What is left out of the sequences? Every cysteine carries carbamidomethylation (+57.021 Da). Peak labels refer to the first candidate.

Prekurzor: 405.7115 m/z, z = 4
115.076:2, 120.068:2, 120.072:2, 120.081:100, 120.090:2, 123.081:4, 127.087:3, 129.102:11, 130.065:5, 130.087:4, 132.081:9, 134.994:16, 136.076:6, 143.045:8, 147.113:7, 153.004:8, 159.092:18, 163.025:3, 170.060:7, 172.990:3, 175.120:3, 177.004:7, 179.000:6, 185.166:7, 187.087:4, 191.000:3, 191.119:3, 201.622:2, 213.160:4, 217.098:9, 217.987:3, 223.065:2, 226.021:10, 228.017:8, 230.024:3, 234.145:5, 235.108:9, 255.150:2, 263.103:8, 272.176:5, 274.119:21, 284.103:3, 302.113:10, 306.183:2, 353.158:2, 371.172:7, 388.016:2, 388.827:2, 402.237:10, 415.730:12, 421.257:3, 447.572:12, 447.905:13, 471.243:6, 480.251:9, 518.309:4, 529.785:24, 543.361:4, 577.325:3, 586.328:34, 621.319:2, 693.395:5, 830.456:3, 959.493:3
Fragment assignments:
147.113: y1 +K
234.145: y2 +S
402.237: y4 +PA
201.622: y4^2
693.395: y6 +YK
830.456: y7 +H
415.730: y7^2
959.493: y8 +E
480.251: y8^2
529.785: y9^2 +V
586.328: y10^2 +L
263.103: b2 +FD
129.102: y1-18
130.087: y1-17
471.243: y8-18^2
577.325: y10-18^2
235.108: a2
185.166: int LV-28
213.160: int LV
274.119: int DW-28
302.113: int DW
120.081: immonium F
136.076: immonium Y
159.092: immonium W
Suggested sequence: FDWLVEHYKPASK
Confidence: 0.99
Modified residues: none | Monoisotopic mass: 1618.8144 Da | Share of listed intensity explained: 62% | Backbone bonds with an ion: 9 of 12 | Protein: Obg-like ATPase 1 (WBGene00096020, A0A454XM44) | Position in protein: 70-82 | Measured neutral mass: 1618.817 Da

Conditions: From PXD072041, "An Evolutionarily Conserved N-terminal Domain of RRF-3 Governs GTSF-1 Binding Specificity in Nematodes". Organisms in this study: Caenorhabditis briggsae and Pristionchus pacificus. Enzyme: trypsin. Spectra were acquired by HCD fragmentation; the instrument was Q Exactive Plus.